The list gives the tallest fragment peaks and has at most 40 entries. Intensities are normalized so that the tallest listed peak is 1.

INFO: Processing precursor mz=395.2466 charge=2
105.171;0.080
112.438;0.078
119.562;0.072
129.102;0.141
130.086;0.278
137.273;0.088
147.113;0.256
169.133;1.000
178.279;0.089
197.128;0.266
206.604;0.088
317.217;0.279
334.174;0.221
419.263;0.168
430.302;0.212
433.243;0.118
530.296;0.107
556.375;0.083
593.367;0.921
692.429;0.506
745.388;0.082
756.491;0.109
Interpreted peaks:
* 147.113 = y1
* 317.217 = y3
* 430.302 = y4
* 593.367 = y5
* 692.429 = y6
* 197.128 = b2
* 530.296 = b5
* 129.102 = y1-H2O
* 130.086 = y1-NH3
* 169.133 = a2
* 334.174 = int(YLG)
* 433.243 = int(VYLG)
Leading candidate: PVYLGIK [0.99]
Calculated monoisotopic mass: 788.4796 Da; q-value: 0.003; Termini: one end was not made by the enzyme; Order taken from the database: none

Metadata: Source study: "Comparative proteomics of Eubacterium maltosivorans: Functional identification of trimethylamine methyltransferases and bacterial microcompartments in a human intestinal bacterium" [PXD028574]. In terms of species, the sample is from Eubacterium maltosivorans. The sample: material: cells; medium: basal medium with 2.5 g/L peptone and 2.5 g/L yeast extract; time: late exponential phase. Digestion of the proteins employed trypsin. Spectra were acquired by HCD fragmentation; the instrument was Orbitrap Exploris 480.